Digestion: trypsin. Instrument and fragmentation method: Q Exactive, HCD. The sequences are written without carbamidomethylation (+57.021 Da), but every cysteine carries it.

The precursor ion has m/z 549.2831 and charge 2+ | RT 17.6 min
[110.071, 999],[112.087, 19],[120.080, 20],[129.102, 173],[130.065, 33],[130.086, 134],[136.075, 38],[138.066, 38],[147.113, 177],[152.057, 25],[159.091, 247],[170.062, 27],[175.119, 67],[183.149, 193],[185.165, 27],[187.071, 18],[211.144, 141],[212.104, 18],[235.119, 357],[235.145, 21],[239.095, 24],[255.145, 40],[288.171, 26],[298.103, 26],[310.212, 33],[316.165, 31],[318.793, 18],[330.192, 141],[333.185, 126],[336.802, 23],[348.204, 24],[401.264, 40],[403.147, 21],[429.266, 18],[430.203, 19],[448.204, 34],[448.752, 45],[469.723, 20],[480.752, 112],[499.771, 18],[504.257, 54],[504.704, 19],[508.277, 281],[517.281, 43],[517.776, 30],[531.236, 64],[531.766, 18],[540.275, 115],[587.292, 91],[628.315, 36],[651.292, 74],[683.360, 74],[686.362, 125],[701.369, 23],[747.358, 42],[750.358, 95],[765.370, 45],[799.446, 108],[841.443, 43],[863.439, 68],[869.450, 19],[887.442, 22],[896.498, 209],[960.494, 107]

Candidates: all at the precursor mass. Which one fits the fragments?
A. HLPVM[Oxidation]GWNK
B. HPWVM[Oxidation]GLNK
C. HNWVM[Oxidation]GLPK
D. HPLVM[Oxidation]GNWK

The answer is D, HPLVM[Oxidation]GNWK.

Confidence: 0.99
Peak identities:
m/z 147.113: y1
m/z 504.257: y4
m/z 651.292: y5
m/z 750.358: y6
m/z 863.439: y7
m/z 960.494: y8
m/z 480.752: y8^2
m/z 235.119: b2
m/z 348.204: b3
m/z 765.370: b7
m/z 129.102: y1-H2O
m/z 130.086: y1-NH3
m/z 316.165: y2-NH3
m/z 587.292: y5-CH4SO
m/z 686.362: y6-CH4SO
m/z 799.446: y7-CH4SO
m/z 896.498: y8-CH4SO
m/z 448.752: y8-CH4SO^2
m/z 330.192: b3-H2O
m/z 701.369: b7-CH4SO
m/z 747.358: b7-H2O
m/z 517.281: precursor-CH4SO^2
m/z 540.275: precursor-H2O^2
m/z 183.149: int PL-CO
m/z 211.144: int PL
m/z 310.212: int PLV
m/z 628.315: int PLVM[Oxidation]GN
m/z 110.071: immonium H
m/z 159.091: immonium W